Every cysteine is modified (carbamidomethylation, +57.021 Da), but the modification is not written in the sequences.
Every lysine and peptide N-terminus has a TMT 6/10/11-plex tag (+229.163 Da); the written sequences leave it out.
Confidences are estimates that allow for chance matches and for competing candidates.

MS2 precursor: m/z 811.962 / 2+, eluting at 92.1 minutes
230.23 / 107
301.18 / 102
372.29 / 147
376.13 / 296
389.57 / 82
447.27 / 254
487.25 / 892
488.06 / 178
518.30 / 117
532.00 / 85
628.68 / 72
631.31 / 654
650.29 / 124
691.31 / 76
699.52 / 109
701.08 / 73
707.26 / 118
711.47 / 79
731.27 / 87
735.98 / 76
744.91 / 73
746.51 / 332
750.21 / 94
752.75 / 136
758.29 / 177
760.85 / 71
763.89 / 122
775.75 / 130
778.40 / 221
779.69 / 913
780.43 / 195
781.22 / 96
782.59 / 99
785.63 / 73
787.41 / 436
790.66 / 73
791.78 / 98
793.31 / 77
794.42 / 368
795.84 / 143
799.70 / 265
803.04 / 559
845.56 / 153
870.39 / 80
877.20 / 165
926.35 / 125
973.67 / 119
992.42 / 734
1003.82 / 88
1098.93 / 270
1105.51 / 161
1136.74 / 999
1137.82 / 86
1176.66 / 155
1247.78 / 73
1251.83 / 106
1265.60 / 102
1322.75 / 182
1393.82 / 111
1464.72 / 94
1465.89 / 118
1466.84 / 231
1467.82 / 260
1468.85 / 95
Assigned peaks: [(376.13, "y1"), (447.27, "y2"), (518.30, "y3"), (631.31, "y4"), (746.51, "y5"), (845.56, "y6"), (973.67, "y7"), (1136.74, "y8"), (1251.83, "y9"), (1322.75, "y10"), (301.18, "b1"), (372.29, "b2"), (487.25, "b3"), (650.29, "b4"), (778.40, "b5"), (992.42, "b7"), (1105.51, "b8"), (1176.66, "b9"), (1247.78, "b10"), (803.04, "precursor-H2O(2+)"), (488.06, "b3 M+1"), (1137.82, "y8 M+1")]
Top candidate: AADYQVDLAAK
Match probability: 0.99
PTMs: only the fixed ones
Chemical formula: C67[13C]8H121N15[15N]2O22
Share of listed intensity explained: 51%
Taxon: Paratrimastix pyriformis
Observed mass: 1621.909 Da
Order taken from the database: none

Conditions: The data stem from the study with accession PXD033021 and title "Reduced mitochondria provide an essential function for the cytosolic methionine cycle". The biological source of the sample is Paratrimastix pyriformis. Recorded for this sample: material: cells; tmt channels: differential centrifugation subcellular fractions (LOPIT). Enzyme used for proteolysis: trypsin. Setup: Orbitrap Fusion, CID. Low-resolution MS/MS; allow 0.5 m/z on fragment masses.